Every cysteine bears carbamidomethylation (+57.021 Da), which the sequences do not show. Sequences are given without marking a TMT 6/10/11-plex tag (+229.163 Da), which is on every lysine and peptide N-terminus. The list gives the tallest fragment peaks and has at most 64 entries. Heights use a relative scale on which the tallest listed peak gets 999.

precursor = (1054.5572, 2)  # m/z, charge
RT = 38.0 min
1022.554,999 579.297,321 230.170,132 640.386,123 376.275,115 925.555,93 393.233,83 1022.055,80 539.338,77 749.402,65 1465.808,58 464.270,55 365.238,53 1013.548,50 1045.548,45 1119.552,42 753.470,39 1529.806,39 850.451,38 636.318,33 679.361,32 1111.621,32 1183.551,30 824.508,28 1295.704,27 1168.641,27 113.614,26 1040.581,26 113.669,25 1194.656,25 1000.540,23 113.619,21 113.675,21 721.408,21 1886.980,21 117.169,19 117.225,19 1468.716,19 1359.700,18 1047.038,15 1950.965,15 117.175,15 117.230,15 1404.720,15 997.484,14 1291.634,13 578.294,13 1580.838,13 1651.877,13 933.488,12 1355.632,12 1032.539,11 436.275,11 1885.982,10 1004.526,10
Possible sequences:
* YADGLTM[Oxidation]ADTAITYK (prob. 0.99)
Modifications: oxidation on M7 | Elemental formula: C88[13C]8H152N18[15N]2O30S | Monoisotopic mass: 2107.0913 Da | Precursor error: +4.1 ppm | Bonds covered: 14 of 14 | From protein: Glutamine synthetase (DQK91_03950, A0A6P1ZJN8) | Taxon: Oceanidesulfovibrio marinus
Fragment matches:
  230.170 cleaved tag
  365.238 a_1
  376.275 y_1
  393.233 b_1
  436.275 a_2
  464.270 b_2
  539.338 y_2
  579.297 b_3
  636.318 b_4
  640.386 y_3
  721.408 a_5
  749.402 b_5
  753.470 y_4
  824.508 y_5
  850.451 b_6
  925.555 y_6
  933.488 b_7-CH4SO
  997.484 b_7
  1004.526 b_8-CH4SO
  1022.554 p-CH4SO++
  1040.581 y_7
  1045.548 p-H2O++
  1111.621 y_8
  1119.552 b_9-CH4SO
  1183.551 b_9
  1194.656 y_9-CH4SO
  1291.634 b_11-CH4SO
  1295.704 y_10-CH4SO
  1355.632 b_11
  1359.700 y_10
  1404.720 b_12-CH4SO
  1465.808 y_12-CH4SO
  1468.716 b_12
  1529.806 y_12
  1580.838 y_13-CH4SO
  1651.877 y_14-CH4SO

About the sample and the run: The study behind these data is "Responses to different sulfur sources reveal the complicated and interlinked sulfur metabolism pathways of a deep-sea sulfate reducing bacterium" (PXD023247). Sample from Oceanidesulfovibrio marinus. Sample conditions: run type: fraction series; strain: CS1; material: cells. The digest was prepared with trypsin. MS instrument: Q Exactive Plus | fragmentation: HCD.